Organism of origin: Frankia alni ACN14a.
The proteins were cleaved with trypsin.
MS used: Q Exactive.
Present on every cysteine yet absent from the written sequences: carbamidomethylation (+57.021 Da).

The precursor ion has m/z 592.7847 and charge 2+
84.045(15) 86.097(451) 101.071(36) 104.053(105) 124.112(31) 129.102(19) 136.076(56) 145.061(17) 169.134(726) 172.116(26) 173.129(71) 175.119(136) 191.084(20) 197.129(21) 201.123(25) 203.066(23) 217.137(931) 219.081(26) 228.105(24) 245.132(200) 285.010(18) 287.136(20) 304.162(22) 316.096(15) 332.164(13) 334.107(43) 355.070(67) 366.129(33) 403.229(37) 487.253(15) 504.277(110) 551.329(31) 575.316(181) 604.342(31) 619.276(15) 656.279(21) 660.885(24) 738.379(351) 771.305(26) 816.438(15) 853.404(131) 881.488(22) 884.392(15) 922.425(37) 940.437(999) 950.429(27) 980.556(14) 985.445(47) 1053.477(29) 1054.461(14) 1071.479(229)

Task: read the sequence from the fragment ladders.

The precursor at m/z 592.7847 with charge 2+ has a neutral mass of 1183.555 Da.

y ladder, starting at 19.018 for water plus a proton, read from the C-terminus:
y1 175.119: +156.101 = R
y2 304.162: +129.043 = E
y3 403.229: +99.067 = V
y4 504.277: +101.048 = T
y5 575.316: +71.039 = A
y6 738.379: +163.063 = Y
y7 853.404: +115.025 = D
y8 940.437: +87.033 = S
y9 1071.479: +131.042 = M
Mass difference, last y ion to MH+: 113.08 = L/I

b fragments, read from the N-terminus, starting with one proton (1.007):
b2 245.132: +244.125 = tentatively F + P, or L/I + M, order unknown
b3 332.164: +87.032 = S

The peptide that matches is IMSDYATVER, with a calculated mass of 1183.554 Da. The masses do not tell L from I, so that choice is not read from the ladders.

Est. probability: 99%
Peak annotations: imm. E-H2O at 84.045, imm. L/I at 86.097, imm. M at 104.053, imm. Y at 136.076, internal-TV-CO at 173.129, y1 at 175.119, internal-MS-CO at 191.084, internal-TV at 201.123, internal-SD at 203.066, a2 at 217.137, internal-MS at 219.081, b2 at 245.132, y2-NH3 at 287.136, y2 at 304.162, internal-MSD-H2O at 316.096, b3 at 332.164, internal-MSD at 334.107, internal-SDY at 366.129, y3 at 403.229, y4-NH3 at 487.253, y4 at 504.277, y5 at 575.316, y6 at 738.379, y7 at 853.404, y8-H2O at 922.425, y8 at 940.437, y9-H2O at 1053.477, y9-NH3 at 1054.461, y9 at 1071.479